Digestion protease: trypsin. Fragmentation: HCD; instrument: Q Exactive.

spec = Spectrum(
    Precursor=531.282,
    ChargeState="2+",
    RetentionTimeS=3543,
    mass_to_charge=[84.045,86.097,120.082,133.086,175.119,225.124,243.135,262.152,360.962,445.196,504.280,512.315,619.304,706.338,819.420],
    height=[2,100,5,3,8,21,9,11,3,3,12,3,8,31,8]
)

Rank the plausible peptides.
[Acetyl]-SLISDIESR
Probability correct: 99%

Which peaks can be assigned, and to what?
[(84.045, "immonium E-H2O"), (86.097, "immonium L/I"), (175.119, "y1"), (225.124, "b2-H2O"), (243.135, "b2"), (262.152, "y2"), (445.196, "SDIE internal"), (504.280, "y4"), (619.304, "y5"), (706.338, "y6"), (819.420, "y7")]

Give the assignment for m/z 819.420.
The peak at m/z 819.420 comes from y7, that is, the last 7 residues (ISDIESR), charge 1+.

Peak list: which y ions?
y1, y2, y4, y5, y6 and y7.

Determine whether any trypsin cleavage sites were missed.
Zero.

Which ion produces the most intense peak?
m/z 86.097, ion immonium L/I, the immonium ion of leucine or isoleucine.